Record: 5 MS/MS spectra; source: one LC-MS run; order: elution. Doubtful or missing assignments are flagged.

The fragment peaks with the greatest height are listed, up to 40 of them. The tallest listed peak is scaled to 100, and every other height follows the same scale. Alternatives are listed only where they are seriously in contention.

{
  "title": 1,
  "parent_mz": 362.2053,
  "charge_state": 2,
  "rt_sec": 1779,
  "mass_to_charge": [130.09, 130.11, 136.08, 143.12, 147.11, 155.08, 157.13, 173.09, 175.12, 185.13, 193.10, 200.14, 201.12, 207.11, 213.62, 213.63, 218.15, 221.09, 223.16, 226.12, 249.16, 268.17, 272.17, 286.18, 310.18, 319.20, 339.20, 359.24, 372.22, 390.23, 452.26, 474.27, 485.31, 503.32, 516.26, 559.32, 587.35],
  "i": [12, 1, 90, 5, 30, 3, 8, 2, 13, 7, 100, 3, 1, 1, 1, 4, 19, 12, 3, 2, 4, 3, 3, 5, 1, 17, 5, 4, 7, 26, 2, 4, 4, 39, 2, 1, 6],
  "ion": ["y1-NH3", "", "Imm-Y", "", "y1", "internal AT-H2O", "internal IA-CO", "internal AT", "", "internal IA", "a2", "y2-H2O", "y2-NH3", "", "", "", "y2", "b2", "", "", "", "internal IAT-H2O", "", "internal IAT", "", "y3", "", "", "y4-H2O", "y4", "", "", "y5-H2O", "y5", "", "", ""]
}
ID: GYIATAK
Probability correct: 90%
PTMs: none | Calculated monoisotopic mass: 722.3963 Da | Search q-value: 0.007

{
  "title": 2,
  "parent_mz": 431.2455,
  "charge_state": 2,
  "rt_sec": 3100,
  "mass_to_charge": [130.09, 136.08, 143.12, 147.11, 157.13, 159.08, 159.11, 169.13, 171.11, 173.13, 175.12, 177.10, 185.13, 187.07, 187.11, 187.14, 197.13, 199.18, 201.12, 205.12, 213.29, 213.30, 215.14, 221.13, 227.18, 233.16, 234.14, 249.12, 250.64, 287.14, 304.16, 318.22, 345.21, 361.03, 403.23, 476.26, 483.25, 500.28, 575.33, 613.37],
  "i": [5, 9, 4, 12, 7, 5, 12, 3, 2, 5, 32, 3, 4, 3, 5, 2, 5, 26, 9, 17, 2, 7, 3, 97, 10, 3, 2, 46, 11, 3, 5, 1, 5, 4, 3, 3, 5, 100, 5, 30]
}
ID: unidentified

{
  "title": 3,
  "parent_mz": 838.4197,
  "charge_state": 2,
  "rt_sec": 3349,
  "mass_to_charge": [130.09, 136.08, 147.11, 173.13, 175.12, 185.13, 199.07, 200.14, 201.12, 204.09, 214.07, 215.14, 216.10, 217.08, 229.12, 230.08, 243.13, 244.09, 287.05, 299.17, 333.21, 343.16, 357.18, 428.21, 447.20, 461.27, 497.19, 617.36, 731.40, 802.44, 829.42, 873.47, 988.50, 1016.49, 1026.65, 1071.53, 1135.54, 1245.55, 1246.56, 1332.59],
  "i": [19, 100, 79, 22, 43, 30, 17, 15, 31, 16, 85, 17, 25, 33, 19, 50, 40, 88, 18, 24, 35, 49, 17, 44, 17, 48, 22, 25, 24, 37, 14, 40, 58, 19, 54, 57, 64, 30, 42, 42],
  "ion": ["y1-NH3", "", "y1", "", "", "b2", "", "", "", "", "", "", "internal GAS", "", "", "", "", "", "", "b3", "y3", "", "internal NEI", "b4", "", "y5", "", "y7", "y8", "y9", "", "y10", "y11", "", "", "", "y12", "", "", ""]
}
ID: LANEIM(+15.99)DAANGVGASVK
Probability correct: 99%
PTMs: oxidation on M6 | Calculated monoisotopic mass: 1674.8247 Da | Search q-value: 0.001

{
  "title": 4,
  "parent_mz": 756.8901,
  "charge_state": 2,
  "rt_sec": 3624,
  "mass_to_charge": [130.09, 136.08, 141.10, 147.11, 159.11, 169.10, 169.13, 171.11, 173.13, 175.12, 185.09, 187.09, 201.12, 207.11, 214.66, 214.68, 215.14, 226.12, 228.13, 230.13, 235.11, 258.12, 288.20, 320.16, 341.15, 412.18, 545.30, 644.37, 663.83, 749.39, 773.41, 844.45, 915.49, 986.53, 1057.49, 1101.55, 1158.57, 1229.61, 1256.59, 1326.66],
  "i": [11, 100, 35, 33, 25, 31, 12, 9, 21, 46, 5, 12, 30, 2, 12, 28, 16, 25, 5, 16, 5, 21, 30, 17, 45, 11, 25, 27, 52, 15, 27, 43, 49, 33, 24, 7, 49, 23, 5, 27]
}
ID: unknown

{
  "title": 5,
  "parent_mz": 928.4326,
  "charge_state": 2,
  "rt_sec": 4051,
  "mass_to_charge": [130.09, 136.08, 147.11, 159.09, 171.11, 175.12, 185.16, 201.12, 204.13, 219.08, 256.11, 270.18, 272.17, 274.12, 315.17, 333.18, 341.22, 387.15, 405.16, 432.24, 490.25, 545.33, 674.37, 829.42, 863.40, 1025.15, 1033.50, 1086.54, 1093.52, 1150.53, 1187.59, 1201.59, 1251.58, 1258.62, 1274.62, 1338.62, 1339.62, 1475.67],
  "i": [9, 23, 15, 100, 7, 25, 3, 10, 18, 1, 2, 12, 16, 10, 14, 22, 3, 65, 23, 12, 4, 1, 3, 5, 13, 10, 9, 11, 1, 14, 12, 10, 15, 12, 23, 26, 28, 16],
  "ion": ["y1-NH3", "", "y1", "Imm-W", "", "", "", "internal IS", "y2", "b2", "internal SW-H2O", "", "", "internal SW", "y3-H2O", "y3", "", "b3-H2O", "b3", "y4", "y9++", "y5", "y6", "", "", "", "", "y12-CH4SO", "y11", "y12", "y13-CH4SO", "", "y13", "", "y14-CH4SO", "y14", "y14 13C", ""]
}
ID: MSWISTGGGASM(+15.99)ELVEGK
Probability correct: 99%
PTMs: oxidation on M12 | Calculated monoisotopic mass: 1854.8492 Da | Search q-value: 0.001

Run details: The sample was digested using trypsin. MS used: Q Exactive.